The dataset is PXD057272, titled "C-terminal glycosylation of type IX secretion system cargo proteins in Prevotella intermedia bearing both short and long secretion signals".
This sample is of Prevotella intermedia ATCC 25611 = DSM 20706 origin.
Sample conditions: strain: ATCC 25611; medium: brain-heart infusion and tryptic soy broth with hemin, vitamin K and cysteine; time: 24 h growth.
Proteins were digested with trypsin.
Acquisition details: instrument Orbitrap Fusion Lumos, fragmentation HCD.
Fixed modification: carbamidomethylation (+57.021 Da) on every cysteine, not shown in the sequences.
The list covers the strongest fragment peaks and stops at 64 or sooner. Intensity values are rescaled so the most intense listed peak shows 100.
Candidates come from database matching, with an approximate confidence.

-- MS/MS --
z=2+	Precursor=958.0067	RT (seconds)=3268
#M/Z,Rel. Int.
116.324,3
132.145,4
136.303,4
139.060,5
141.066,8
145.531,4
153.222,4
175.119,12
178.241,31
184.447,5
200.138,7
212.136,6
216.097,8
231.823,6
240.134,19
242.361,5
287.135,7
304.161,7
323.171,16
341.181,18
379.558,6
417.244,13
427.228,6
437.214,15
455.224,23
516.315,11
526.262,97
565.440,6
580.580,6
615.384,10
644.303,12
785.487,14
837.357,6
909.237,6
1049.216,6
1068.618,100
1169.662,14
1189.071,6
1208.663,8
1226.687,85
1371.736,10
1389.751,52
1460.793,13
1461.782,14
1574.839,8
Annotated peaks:
1068.618: y9
526.262: b6
1226.687: y11
1389.751: y12
455.224: b5
240.134: b3
341.181: b4
323.171: b4-H2O
437.214: b5-H2O
1169.662: y10
785.487: y7
417.244: y3
1460.793: y13
175.119: y1
516.315: y4
1371.736: y12-H2O
615.384: y5
216.097: internal-TN
141.066: b2
1574.839: y14
304.161: y2
287.135: y2-NH3
427.228: a5
212.136: a3
Assignment: (+26)-GGVTNAYGTPWGLVVLER (confidence 90%)
PTMs: an acetaldehyde adduct on the N-terminus
Calculated mass: 1913.9999 Da
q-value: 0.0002